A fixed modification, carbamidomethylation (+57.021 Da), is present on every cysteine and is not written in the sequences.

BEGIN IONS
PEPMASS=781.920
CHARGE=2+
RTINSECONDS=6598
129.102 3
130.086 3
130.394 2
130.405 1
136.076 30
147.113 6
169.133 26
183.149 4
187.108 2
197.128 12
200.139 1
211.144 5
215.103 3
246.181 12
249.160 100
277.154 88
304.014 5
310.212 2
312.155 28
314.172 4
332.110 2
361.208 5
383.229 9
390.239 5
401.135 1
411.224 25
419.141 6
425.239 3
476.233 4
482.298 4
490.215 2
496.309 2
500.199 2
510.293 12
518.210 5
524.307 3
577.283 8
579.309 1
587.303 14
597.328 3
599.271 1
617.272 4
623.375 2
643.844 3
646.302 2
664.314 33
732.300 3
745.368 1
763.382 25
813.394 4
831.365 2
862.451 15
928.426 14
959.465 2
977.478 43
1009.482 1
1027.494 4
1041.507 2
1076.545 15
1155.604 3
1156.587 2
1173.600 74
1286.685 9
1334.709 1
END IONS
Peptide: IYLPVDVVSTDDVK (prob. 0.99)
Theoretical neutral mass: 1561.8239 Da; Matched intensity: 88%; Cleavages seen: 12 of 13; From protein: Phosphoglycerate kinase (pgk, A0AAI8MM31); Position in protein: 269-282; Taxon: Helicobacter cinaedi; Stretches of unproven order: I1-Y2
Ion assignments:
129.102 y1-H2O
130.086 y1-NH3
136.076 imm(Y)
147.113 y1
169.133 internal PV-CO
183.149 internal LP-CO
187.108 internal VS
197.128 internal PV
211.144 internal LP
215.103 internal VD
246.181 y2
249.160 a2
277.154 b2
310.212 internal LPV
312.155 internal PVD
314.172 internal VDV
332.110 internal TDD
361.208 y3
390.239 b3
411.224 internal PVDV
419.141 internal STDD
425.239 internal LPVD
476.233 y4
510.293 internal PVDVV
577.283 y5
587.303 y11²⁺
597.328 internal PVDVVS
643.844 y12²⁺
646.302 y6-H2O
664.314 y6
745.368 y7-H2O
763.382 y7
862.451 y8
959.465 y9-H2O
977.478 y9
1076.545 y10
1173.600 y11
1286.685 y12

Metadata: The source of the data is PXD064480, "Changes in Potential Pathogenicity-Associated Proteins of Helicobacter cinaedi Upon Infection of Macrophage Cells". Organism(s): Helicobacter cinaedi CCUG 18818 = ATCC BAA-847. Experimental condition: strain: ATCC BAA-847. The protein sample was treated with trypsin for digestion. Measured on Q Exactive HF.